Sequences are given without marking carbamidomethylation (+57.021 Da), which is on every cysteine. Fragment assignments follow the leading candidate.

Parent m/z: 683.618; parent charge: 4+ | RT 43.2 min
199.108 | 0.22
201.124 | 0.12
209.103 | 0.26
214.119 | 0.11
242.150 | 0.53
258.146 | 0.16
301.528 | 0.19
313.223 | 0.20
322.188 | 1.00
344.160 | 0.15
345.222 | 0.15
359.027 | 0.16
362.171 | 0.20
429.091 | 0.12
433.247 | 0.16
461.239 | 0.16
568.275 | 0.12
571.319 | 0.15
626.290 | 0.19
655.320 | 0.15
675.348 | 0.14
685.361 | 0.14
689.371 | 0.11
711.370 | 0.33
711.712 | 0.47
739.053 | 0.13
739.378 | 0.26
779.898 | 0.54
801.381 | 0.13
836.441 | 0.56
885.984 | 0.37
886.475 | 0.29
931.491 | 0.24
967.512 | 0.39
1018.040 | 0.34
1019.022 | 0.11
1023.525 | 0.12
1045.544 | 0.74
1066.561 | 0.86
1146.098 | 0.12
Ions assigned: 345.222 [y3], 689.371 [y6], 931.491 [y9], 779.898 [y15 2+], 836.441 [y16 2+], 885.984 [y17 2+], 967.512 [y18 2+], 1018.040 [y19 2+], 1066.561 [y20 2+], 711.370 [y20 3+], 242.150 [b3], 199.108 [int TP], 201.124 [int VT], 258.146 [int GVT], 344.160 [int PTY-H2O], 362.171 [int PTY], 433.247 [int YVIG], 461.239 [int PTYV]
Best hit: AIGVTGTPTYVIGGERLDGGKSQEGLR (confidence 90%)
Modifications: none
Molecular formula: C117H195N35O40
Monoisotopic mass: 2730.4301 Da
Matched intensity: 51%
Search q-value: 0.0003
Observed mass: 2730.443 Da
Order taken from the database: A1-G3, V4-T7, G13-D18, G19-K21, S22-E24, G25-R27

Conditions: The analysed material came from Streptomyces peucetius subsp. caesius. The proteins had been digested by trypsin. MS instrument: Q Exactive HF | fragmentation: HCD.